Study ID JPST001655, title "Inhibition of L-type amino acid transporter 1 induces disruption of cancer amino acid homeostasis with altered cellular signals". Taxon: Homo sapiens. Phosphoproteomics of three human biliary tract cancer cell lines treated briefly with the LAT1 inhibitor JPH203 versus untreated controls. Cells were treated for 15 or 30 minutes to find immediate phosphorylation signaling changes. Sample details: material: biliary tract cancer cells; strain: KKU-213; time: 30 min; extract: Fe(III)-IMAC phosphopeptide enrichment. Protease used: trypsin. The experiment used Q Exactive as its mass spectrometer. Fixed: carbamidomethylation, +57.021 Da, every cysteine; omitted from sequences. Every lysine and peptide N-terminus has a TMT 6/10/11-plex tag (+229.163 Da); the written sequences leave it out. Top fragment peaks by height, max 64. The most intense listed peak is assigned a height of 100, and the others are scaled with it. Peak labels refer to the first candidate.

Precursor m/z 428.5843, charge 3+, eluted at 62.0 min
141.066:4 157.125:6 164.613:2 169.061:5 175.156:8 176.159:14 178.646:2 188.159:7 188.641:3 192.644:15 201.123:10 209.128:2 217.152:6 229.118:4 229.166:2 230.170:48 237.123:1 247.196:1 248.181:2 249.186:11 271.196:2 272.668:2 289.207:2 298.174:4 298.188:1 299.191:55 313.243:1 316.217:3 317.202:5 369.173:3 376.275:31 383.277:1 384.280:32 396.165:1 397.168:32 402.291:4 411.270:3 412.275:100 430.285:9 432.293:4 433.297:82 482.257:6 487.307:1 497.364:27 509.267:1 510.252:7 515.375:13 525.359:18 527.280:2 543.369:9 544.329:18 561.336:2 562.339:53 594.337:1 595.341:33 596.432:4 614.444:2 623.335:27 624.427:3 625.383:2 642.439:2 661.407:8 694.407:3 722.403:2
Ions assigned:
376.275 → y1+ +K
188.641 → y1++
433.297 → y2+ +G
217.152 → y2++
562.339 → y3+ +E
661.407 → y4+ +V
397.168 → b1+ +S(ph)
510.252 → b2+ +L
623.335 → b3+ +I
722.403 → b4+ +V
544.329 → y3-H2O+
272.668 → y3-H2O++
412.275 → b2-H3PO4+
525.359 → b3-H3PO4+
624.427 → b4-H3PO4+
369.173 → a1+
482.257 → a2+
595.341 → a3+
694.407 → a4+
201.123 → int. VE-CO
229.118 → int. VE
230.170 → intact tag
Likeliest peptide: S(ph)LIVEGK
Est. probability: 60%
Other candidates: S(ph)ILVEGK 40%
Precursor neutral mass: 1282.731 Da